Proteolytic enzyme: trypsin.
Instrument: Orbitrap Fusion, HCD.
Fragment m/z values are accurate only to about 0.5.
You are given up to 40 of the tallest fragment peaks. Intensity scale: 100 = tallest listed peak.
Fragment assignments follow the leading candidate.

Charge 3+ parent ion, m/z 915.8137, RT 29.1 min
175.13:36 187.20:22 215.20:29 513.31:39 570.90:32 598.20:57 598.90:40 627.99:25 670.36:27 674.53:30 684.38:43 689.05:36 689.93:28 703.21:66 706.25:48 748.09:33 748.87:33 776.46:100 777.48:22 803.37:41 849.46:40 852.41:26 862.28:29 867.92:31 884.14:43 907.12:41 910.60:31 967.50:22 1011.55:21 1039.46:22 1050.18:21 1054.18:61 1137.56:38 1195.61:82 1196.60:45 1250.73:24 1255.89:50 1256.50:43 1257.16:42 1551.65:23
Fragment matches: 967.50 = y9 | 1137.56 = y11 | 1250.73 = y12 | 803.37 = y15++ | 867.92 = y16++ | 570.90 = b9++ | 627.99 = b10++ | 684.38 = b11++ | 1011.55 = b8 or b17++
Putative peptide: VRNNEFNHENLQLGINEAHALGKK (90%)
Elemental formula: C118H189N39O37
Calculated mass: 2744.4107 Da
Cleavages seen: 7 of 23
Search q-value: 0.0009